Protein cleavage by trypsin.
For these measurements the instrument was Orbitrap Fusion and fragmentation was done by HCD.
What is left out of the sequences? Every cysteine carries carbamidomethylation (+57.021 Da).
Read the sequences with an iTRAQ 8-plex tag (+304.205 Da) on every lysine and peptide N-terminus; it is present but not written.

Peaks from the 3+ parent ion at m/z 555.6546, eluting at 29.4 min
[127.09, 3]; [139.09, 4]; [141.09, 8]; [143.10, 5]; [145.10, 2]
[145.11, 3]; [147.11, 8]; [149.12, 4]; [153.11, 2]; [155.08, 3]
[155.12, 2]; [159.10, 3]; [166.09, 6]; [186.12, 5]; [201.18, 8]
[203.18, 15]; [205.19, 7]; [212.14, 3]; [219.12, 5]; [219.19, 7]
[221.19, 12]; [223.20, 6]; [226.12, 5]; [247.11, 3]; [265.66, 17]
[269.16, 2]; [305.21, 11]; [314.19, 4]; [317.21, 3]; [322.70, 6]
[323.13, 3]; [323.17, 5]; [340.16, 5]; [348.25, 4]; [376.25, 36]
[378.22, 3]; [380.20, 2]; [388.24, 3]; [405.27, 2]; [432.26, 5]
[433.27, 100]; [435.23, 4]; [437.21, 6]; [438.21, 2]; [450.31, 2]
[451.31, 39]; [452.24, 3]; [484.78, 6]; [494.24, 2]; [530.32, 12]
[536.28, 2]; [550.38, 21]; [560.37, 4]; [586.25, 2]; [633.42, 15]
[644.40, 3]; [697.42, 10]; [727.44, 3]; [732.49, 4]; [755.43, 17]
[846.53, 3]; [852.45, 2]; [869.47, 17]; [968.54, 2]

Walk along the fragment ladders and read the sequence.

Precursor m/z 555.6546 at 3+ works out to 1663.942 Da neutral mass.

y series, C-terminal end first, starting from the mass of water plus a proton (19.018):
y1 451.31: +432.29 = K(+304.21)
y2 550.38: +99.07 = V
y3 697.42: +147.04 = M(+15.99)
Difference between MH+ and the last y ion: 967.53 = an unresolved gap

b fragments, read from the N-terminus, starting with one proton (1.007):
b1 376.25: +375.24 = A with the terminal +304.21
b2 433.27: +57.02 = G
b3 530.32: +97.05 = P
b5 755.43: +225.11 = a gap consistent with P + Q
b6 869.47: +114.04 = N
b7 968.54: +99.07 = V
MH+ - H2O - last b ion: 678.40 = an unresolved gap

The steps fix AGP(225.11 Da)NVM[Oxidation]VK, where a mass stands for residues that they leave open.

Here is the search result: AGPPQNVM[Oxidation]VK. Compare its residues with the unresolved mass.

PQ accounts for the 225.11 gap (calc. 225.111).
Its calculated mass is 1663.954 Da, and the precursor gives 1663.942.

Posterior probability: 99%
Explained peaks:
127.09 internal GP-CO
155.08 internal GP
219.12 internal VM[Oxidation]-CO
226.12 internal PQ
247.11 internal VM[Oxidation]
305.21 intact tag
340.16 internal PQN
348.25 a1
376.25 b1
405.27 a2
433.27 b2
451.31 y1
530.32 b3
536.28 internal PPQNV
550.38 y2
633.42 y3-CH4SO
697.42 y3
727.44 a5
732.49 y4-CH4SO
755.43 b5
846.53 y5-CH4SO
852.45 b6-NH3
869.47 b6
968.54 b7